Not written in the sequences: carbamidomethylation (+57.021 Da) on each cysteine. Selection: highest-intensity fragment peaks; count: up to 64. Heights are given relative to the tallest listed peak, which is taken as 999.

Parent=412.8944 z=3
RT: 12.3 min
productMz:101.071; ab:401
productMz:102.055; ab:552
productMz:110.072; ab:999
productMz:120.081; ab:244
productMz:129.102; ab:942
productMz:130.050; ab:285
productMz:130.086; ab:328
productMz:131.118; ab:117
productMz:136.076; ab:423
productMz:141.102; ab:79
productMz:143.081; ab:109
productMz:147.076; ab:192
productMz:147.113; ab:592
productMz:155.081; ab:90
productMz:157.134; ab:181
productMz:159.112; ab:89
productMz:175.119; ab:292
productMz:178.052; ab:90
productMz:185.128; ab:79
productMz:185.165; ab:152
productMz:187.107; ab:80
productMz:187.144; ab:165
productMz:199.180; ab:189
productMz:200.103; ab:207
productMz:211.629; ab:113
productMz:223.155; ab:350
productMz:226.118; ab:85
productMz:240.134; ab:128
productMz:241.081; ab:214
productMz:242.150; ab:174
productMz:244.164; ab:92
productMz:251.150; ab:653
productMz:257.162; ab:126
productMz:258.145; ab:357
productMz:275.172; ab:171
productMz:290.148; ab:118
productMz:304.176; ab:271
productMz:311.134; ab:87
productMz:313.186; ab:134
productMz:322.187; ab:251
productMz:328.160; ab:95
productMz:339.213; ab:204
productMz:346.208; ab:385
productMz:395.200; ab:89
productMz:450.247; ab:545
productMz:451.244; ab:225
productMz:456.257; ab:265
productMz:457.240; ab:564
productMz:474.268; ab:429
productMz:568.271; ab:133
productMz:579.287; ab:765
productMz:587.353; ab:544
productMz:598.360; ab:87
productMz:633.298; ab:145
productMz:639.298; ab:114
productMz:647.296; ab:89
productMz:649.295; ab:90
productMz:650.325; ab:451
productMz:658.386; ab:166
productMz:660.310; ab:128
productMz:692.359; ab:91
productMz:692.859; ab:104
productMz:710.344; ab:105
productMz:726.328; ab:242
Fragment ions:
mz,ion
147.113,y1 +K
275.172,y2 +Q
346.208,y3 +A
474.268,y4 +Q
587.353,y5 +I
658.386,y6 +A
251.150,b2 +HI
322.187,b3 +A
450.247,b4 +Q
579.287,b5 +E
290.148,b5^2
650.325,b6 +A
129.102,y1-H2O
130.086,y1-NH3
257.162,y2-H2O
258.145,y2-NH3
456.257,y4-H2O
457.240,y4-NH3
304.176,b3-H2O
633.298,b6-NH3
223.155,a2
157.134,IA-CO internal
185.128,IA internal
200.103,AQ internal
242.150,IQ internal
313.186,IAQ internal
328.160,QAQ internal
101.071,imm(Q)
102.055,imm(E)
110.072,imm(H)
Top candidate: HIAQEAIQAQK [confident, 99%]
Calculated mass: 1235.6622 Da
Intensity explained: 69%

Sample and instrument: The sample originates from Homo sapiens. The sample: material: ejaculated spermatozoa. The digestion used trypsin. Fragmentation was carried out by HCD.